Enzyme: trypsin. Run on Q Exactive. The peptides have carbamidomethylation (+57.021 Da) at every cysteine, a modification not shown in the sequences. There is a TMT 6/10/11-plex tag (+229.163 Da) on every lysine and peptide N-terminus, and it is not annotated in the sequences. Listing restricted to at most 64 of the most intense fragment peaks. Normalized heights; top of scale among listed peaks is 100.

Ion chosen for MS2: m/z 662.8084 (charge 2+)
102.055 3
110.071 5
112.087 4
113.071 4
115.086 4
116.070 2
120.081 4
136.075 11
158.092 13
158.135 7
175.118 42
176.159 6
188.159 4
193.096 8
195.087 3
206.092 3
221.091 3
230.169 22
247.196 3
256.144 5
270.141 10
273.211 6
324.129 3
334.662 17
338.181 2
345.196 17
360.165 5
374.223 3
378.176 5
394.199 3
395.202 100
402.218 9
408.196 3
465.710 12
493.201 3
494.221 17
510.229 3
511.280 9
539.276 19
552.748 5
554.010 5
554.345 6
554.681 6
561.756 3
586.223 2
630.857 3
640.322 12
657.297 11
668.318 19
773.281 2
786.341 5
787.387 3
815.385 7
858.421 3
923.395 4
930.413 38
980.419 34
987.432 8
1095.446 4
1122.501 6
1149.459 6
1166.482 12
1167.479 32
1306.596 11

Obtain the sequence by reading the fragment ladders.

In neutral form, the 2+ precursor at m/z 662.8084 has a mass of 1323.602 Da.

y series, read from the C-terminus, beginning at water plus a proton (19.018):
y1 175.118: +156.100 = R
y2 338.181: +163.063 = Y
y3 395.202: +57.021 = G
y4 510.229: +115.027 = D
y5 657.297: +147.068 = F
y6 786.341: +129.044 = E
y7 923.395: +137.054 = H
y8 980.419: +57.024 = G
MH+ - last y ion: 344.19 = D with the terminal +229.16

Series: b; read from: N-terminus; start: a proton (1.007):
b1 345.196: +344.189 = D with the terminal +229.16
b2 402.218: +57.022 = G
b3 539.276: +137.058 = H
b4 668.318: +129.042 = E
b5 815.385: +147.067 = F
b6 930.413: +115.028 = D
b7 987.432: +57.019 = G
Between the last b ion and the whole peptide (MH+ - H2O): 319.17 = a gap that fits R + Y (order open)

The peptide assignment is DGHEFDGYR, for which the calculated mass is 1323.605 Da.

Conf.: 99%
Fragment assignments: 175.118 is y1, 338.181 is y2, 395.202 is y3, 510.229 is y4, 657.297 is y5, 786.341 is y6, 923.395 is y7, 980.419 is y8, 345.196 is b1, 402.218 is b2, 539.276 is b3, 668.318 is b4, 334.662 is b4(2+), 815.385 is b5, 408.196 is b5(2+), 930.413 is b6, 465.710 is b6(2+), 987.432 is b7, 494.221 is b7(2+), 158.092 is y1-NH3, 378.176 is y3-NH3, 493.201 is y4-NH3, 374.223 is a2, 511.280 is a3, 640.322 is a4, 787.387 is a5, 193.096 is int(GY-CO), 195.087 is int(GH), 221.091 is int(GY), 324.129 is int(GHE), 102.055 is imm(E), 110.071 is imm(H), 112.087 is imm(R-NH3), 120.081 is imm(F), 136.075 is imm(Y), 230.169 is tag ion